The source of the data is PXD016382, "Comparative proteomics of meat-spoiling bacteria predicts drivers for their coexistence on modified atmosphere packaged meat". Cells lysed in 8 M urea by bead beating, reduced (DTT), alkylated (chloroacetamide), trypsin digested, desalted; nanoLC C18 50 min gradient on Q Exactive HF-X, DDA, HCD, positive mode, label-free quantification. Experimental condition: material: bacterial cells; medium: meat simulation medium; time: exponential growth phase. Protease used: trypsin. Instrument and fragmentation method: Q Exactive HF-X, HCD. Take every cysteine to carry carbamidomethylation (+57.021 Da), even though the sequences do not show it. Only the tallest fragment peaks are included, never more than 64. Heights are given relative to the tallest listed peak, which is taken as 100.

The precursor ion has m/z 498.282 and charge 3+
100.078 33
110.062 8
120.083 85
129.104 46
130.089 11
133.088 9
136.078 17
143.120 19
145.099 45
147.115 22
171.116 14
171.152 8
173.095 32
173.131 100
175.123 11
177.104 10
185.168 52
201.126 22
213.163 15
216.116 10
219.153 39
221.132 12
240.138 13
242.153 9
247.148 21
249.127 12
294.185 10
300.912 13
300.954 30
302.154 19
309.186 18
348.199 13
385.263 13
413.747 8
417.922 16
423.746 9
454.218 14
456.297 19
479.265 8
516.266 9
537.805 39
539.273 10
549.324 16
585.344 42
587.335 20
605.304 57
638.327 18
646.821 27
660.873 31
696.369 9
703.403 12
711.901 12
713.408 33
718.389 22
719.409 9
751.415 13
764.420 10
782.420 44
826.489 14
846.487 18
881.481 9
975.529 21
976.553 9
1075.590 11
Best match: ATFVVEKLPETMK
Chance of being right: 0.99
Formula: C68H113N15O20S
Intensity explained: 36%
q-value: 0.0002
From protein: Z1 domain-containing protein (MX635_10170, A0AAW8RBB1)
Residues: 386-398
Observed mass: 1491.824 Da
Order not fixed by the main ion series: A1-T2, P9-M12
Matched peaks:
y1: 147.115
y5: 605.304
y6: 718.389
y7: 846.487
y7++: 423.746
y8: 975.529
y9++: 537.805
y10++: 587.335
y11++: 660.873
b2: 173.095
y1-H2O: 129.104
y1-NH3: 130.089
y8-H2O++: 479.265
b3-H2O: 302.154
a2: 145.099
int. TFV: 348.199
imm. F: 120.083
Probably mixed in: GLLQEAPLR [z=2] - b2 171.116, y1 175.123, y3 385.263, y4 456.297, y5 585.344, y6 713.408, y7 826.489